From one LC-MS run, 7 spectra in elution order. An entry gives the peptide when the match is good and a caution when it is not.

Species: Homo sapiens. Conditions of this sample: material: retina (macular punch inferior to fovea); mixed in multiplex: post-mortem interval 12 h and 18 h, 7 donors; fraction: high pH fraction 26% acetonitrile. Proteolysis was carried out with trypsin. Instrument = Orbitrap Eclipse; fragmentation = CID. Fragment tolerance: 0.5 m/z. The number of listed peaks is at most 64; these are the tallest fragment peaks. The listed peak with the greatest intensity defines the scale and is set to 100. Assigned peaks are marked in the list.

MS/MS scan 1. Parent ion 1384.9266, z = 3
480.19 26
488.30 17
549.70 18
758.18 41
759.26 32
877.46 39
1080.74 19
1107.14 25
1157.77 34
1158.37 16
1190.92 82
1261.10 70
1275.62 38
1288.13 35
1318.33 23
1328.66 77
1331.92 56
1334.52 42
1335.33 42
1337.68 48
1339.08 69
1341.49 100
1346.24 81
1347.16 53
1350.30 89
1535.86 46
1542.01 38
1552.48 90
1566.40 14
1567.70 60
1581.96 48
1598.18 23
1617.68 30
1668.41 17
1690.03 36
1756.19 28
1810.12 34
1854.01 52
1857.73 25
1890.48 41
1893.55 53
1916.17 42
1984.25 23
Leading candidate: none found

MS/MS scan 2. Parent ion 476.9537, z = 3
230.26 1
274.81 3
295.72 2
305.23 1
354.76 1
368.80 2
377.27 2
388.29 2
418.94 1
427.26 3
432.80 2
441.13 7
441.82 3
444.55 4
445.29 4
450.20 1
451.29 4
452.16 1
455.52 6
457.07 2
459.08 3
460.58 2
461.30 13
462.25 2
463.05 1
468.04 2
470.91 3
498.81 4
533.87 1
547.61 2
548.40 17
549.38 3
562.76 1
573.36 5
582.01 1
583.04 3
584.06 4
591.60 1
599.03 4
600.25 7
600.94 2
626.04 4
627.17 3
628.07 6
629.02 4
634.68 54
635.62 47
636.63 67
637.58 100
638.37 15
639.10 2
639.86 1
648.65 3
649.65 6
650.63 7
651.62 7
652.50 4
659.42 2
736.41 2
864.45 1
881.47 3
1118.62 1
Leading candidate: no reliable match

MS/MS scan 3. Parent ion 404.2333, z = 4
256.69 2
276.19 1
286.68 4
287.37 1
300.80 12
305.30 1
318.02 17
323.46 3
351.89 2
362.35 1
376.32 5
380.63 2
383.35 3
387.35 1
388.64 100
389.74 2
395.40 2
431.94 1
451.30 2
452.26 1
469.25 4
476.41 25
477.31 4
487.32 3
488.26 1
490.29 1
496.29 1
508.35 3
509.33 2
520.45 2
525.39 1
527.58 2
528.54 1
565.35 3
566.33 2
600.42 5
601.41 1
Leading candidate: not identified

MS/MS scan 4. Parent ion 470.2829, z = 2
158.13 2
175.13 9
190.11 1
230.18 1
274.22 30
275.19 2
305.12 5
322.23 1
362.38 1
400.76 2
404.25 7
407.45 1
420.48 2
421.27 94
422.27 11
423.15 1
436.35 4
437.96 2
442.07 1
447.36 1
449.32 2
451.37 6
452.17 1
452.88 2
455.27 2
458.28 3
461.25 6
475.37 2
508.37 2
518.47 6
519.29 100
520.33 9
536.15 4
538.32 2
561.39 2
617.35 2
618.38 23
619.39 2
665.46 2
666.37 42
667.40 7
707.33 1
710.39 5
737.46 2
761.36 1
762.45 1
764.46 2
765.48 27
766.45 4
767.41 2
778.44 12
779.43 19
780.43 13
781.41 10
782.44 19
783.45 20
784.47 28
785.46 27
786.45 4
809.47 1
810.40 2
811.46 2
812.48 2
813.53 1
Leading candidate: not identified

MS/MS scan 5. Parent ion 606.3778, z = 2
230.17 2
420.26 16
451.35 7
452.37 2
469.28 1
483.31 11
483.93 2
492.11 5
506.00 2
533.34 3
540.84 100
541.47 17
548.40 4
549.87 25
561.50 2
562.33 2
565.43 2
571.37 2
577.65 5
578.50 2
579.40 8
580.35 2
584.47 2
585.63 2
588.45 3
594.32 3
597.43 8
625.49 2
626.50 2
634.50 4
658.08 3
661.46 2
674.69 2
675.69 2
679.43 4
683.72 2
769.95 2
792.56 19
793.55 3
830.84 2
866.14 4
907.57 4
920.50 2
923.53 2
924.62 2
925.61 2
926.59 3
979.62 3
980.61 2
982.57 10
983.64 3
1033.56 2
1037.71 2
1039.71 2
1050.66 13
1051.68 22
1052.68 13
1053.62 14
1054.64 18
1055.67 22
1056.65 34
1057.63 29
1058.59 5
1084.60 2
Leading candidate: not identified

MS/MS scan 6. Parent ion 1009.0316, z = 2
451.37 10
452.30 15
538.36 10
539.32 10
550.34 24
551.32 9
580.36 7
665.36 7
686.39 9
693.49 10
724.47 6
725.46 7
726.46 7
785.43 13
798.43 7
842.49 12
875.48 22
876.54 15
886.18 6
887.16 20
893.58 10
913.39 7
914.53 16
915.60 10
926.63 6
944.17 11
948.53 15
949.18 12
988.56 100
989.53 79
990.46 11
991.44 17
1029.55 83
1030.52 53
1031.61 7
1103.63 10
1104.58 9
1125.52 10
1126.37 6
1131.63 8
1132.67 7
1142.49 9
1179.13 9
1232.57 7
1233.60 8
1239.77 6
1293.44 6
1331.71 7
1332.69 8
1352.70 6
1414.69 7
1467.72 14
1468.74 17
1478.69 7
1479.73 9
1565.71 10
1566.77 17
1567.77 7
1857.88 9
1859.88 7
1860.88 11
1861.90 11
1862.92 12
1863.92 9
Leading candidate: none found

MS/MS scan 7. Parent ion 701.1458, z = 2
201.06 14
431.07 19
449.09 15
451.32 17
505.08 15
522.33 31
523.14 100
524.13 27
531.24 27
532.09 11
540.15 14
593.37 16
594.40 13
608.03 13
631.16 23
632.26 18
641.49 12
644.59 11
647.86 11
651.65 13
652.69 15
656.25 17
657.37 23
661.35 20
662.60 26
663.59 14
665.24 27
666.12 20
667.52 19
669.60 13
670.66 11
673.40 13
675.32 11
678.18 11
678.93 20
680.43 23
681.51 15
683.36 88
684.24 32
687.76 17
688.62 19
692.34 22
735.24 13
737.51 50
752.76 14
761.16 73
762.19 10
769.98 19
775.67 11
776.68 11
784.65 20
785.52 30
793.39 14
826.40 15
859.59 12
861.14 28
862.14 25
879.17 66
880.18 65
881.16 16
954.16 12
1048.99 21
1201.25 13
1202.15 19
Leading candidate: none found